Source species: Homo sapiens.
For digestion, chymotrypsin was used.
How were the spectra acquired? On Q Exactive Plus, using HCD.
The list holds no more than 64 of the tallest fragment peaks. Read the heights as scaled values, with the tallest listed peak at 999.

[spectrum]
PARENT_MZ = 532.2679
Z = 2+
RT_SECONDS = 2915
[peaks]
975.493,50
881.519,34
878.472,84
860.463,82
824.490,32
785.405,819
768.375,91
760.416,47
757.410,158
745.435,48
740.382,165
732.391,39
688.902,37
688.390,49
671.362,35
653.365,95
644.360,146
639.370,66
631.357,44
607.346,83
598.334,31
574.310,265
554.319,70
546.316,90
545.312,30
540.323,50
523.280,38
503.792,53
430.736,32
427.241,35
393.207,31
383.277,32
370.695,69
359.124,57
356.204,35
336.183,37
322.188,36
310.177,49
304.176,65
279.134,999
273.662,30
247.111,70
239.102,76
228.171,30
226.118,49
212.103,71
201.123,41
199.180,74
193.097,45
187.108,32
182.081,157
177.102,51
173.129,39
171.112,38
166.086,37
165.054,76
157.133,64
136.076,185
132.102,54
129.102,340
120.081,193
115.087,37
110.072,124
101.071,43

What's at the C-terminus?
Y, tyrosine.

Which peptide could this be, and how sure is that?
AQRAFPNPY
Chance of being right: 99%

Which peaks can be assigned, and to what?
101.071 → immonium Q
120.081 → immonium F
136.076 → immonium Y
182.081 → y1
212.103 → internal PN
279.134 → y2
336.183 → b6++
356.204 → b3
393.207 → b7++
427.241 → b4
546.316 → a5
574.310 → b5
671.362 → b6
757.410 → a7
768.375 → b7-NH3
785.405 → b7

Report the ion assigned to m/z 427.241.
Ion: b4. m/z: 427.241. Corresponds to the first 4 residues (AQRA), charge 1+.

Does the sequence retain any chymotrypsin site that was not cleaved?
Missed cleavages: none.